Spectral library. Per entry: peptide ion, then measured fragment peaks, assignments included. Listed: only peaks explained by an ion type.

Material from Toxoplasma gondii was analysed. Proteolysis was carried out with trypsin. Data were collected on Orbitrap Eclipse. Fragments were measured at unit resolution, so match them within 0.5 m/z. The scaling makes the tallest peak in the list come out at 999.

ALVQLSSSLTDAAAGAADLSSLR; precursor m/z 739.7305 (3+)
375.36 161 y3
462.38 276 y4
558.46 168 b11++ or y5-NH3
575.48 330 y5
584.93 167 b12-H2O++
629.44 200 b13++
665.16 317 b14++
690.47 343 y6
693.59 200 b15++
761.55 378 y7
832.53 299 y8
889.61 999 y9
890.59 393 y9 M+1
960.76 511 y10
961.74 219 y10 M+1
1031.62 239 y11
1115.70 175 b11
Conf.: 0.99

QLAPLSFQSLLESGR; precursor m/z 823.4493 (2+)
120.05 749 imm(F)
175.10 302 y1
214.18 503 a2 or y2-H2O
225.16 262 b2-NH3
242.19 563 b2
295.27 296 b3-H2O
296.18 327 b3-NH3
313.31 728 b3
372.31 335 y7-H2O++
448.28 247 y4
561.39 259 y5
593.48 394 b6-NH3
658.65 296 y12-H2O++
667.73 643 y12++
729.52 280 a7
761.48 354 y7
814.69 829 parent-H2O++
889.64 356 y8
1036.58 427 y9
1037.60 355 y9 M+1
1123.69 685 y10
1124.66 313 y10 M+1
1333.84 999 y12
1404.86 308 y13
Conf.: 0.99

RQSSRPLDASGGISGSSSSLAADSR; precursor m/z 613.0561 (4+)
175.10 77 y1
262.13 515 y2
377.30 91 y3
448.27 305 y4
470.96 226 b8++
519.34 885 y5
520.41 233 y5 M+1
578.35 98 b11++
606.95 999 b12++
632.41 319 y6
633.45 137 y6 M+1
663.57 940 b13++
707.10 465 b14++
719.42 309 y7
720.45 150 y7 M+1
735.65 623 b15++
770.13 300 b16-H2O++
779.14 322 b16++
806.48 229 y8
822.67 172 b17++
893.54 152 y9
900.72 458 b19-H2O++
909.78 314 b19++
983.67 75 a9
1070.71 72 a10
Conf.: 0.99

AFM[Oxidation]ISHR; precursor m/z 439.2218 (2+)
86.08 219 imm(L/I)
110.04 41 imm(H)
120.09 923 imm(F)
175.19 425 y1
191.17 999 a2
219.15 302 b2
295.17 131 y2-NH3
312.26 178 y2
330.39 195 y5++
338.25 54 a3
366.18 136 b3
382.27 78 y3-NH3
399.26 731 y3
400.22 152 y3 M+1
403.88 211 y6++
430.42 132 parent-H2O++
494.36 39 y4-H2O
495.33 67 y4-NH3
512.34 922 y4
513.33 223 y4 M+1
659.42 464 y5
660.42 154 y5 M+1
Conf.: 0.99